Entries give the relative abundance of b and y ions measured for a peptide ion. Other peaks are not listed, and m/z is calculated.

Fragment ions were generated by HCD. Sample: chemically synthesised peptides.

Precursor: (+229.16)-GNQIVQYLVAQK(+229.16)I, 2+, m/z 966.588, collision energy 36
1) (287.192 270) [b1]
2) (401.235 280) [b2]
3) (489.360 520) [y2]
4) (529.293 1000) [b3]
5) (617.418 470) [y3]
6) (642.377 1000) [b4]
7) (688.456 930) [y4]
8) (741.446 760) [b5]
9) (787.524 470) [y5]
10) (869.504 680) [b6]
11) (900.608 340) [y6]
12) (901.040 350) [b12++]
13) (1032.568 560) [b7]
14) (1063.671 310) [y7]
15) (1145.652 440) [b8]
16) (1191.730 280) [y8]
17) (1244.720 300) [b9]
18) (1290.798 240) [y9]
19) (1315.757 110) [b10]
20) (1403.882 80) [y10]
21) (1443.816 60) [b11]
22) (1531.941 20) [y11]

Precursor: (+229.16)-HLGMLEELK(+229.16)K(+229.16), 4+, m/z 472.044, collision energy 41
1) (184.118 80) [b1++]
2) (240.660 120) [b2++]
3) (269.171 530) [b3++]
4) (334.691 30) [b4++]
5) (367.229 1000) [b1]
6) (367.270 110) [y2++]
7) (376.276 220) [y1]
8) (423.812 210) [y3++]
9) (480.313 170) [b2]
10) (488.334 320) [y4++]
11) (537.335 840) [b3]
12) (552.855 450) [y5++]
13) (609.397 190) [y6++]
14) (668.375 280) [b4]
15) (674.917 30) [y7++]
16) (703.428 40) [y8++]
17) (733.534 20) [y2]
18) (781.459 30) [b5]
19) (910.502 10) [b6]

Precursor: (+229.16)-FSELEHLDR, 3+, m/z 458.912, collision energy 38
1) (175.119 580) [y1]
2) (270.648 330) [y4++]
3) (290.146 190) [y2]
4) (335.169 10) [y5++]
5) (377.239 210) [b1]
6) (391.711 10) [y6++]
7) (403.230 560) [y3]
8) (464.271 340) [b2]
9) (486.753 30) [b6++]
10) (540.289 410) [y4]
11) (593.313 1000) [b3]
12) (669.331 160) [y5]
13) (706.397 230) [b4]
14) (782.416 40) [y6]
15) (835.440 190) [b5]
16) (911.458 10) [y7]
17) (998.490 20) [y8]

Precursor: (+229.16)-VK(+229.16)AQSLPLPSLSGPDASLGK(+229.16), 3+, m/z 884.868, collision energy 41
1) (329.239 60) [b1]
2) (343.752 40) [b2++]
3) (376.276 170) [y1]
4) (379.270 60) [b3++]
5) (433.297 530) [y2]
6) (443.300 380) [b4++]
7) (458.769 20) [y7++]
8) (486.816 1000) [b5++]
9) (543.358 900) [b6++]
10) (546.381 230) [y3]
11) (591.884 180) [b7++]
12) (633.413 290) [y4]
13) (648.426 190) [b8++]
14) (686.497 120) [b2]
15) (704.450 260) [y5]
16) (740.469 30) [b10++]
17) (757.534 80) [b3]
18) (819.477 60) [y6]
19) (885.592 140) [b4]
20) (916.530 130) [y7]
21) (972.624 210) [b5]
22) (973.552 130) [y8]
23) (1060.584 130) [y9]
24) (1085.708 170) [b6]
25) (1173.668 20) [y10]
26) (1182.761 20) [b7]
27) (1295.845 40) [b8]
28) (1357.752 50) [y12]

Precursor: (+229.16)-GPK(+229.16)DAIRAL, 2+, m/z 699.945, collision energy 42
1) (132.102 20) [y1]
2) (203.139 20) [y2]
3) (287.192 210) [b1]
4) (359.240 150) [y3]
5) (384.244 20) [b2]
6) (428.768 590) [b4++]
7) (464.287 230) [b5++]
8) (472.324 60) [y4]
9) (508.327 20) [y7++]
10) (520.829 120) [b6++]
11) (543.361 1000) [y5]
12) (556.853 50) [y8++]
13) (598.879 170) [b7++]
14) (634.398 30) [b8++]
15) (658.388 70) [y6]
16) (741.502 40) [b3]
17) (856.529 420) [b4]
18) (927.566 40) [b5]
19) (1112.699 70) [y8]

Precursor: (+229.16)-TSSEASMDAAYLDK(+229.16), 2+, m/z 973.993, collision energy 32
1) (331.218 190) [b1]
2) (376.276 1000) [y1]
3) (418.250 110) [b2]
4) (491.303 230) [y2]
5) (505.282 100) [b3]
6) (604.387 190) [y3]
7) (634.325 310) [b4]
8) (705.362 210) [b5]
9) (767.450 190) [y4]
10) (792.394 160) [b6]
11) (838.487 120) [y5]
12) (909.524 350) [y6]
13) (923.434 90) [b7]
14) (1024.551 110) [y7]
15) (1038.461 500) [b8]
16) (1109.498 180) [b9]
17) (1155.592 70) [y8]
18) (1180.535 220) [b10]
19) (1242.624 110) [y9]
20) (1313.661 100) [y10]
21) (1343.599 110) [b11]
22) (1456.683 50) [b12]
23) (1529.735 30) [y12]
24) (1571.710 170) [b13]
25) (1616.768 50) [y13]